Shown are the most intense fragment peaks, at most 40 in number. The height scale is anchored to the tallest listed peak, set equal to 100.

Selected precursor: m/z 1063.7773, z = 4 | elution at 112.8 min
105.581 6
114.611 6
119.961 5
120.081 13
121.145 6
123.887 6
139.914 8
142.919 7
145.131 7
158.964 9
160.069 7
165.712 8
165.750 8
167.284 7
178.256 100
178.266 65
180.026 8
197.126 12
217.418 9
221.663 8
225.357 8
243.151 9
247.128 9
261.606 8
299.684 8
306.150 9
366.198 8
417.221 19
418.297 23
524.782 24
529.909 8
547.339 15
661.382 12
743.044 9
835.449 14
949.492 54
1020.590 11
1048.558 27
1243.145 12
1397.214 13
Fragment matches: 417.221 [y3 +QNR] | 418.297 [b1 +[TMTpro]-I] | 547.339 [b2 +E] | 661.382 [b4 +GG] | 835.449 [b6 +SS] | 949.492 [b7 +N] | 1048.558 [b8 +V] | 120.081 [imm. F]
Assignment: [TMTpro]-IEGGSSNVFSM[Oxidation]FEQTQIQEFK[TMTpro]EAFTIM[Oxidation]DQNR
Conf.: about even
Measured neutral mass: 4251.080 Da

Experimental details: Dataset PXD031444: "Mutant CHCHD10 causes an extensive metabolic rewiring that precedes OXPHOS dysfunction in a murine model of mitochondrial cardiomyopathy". Sample source (organism): Mus musculus. The digest was prepared with trypsin. Peptides were fragmented with HCD and the spectra were recorded on Orbitrap Fusion Lumos.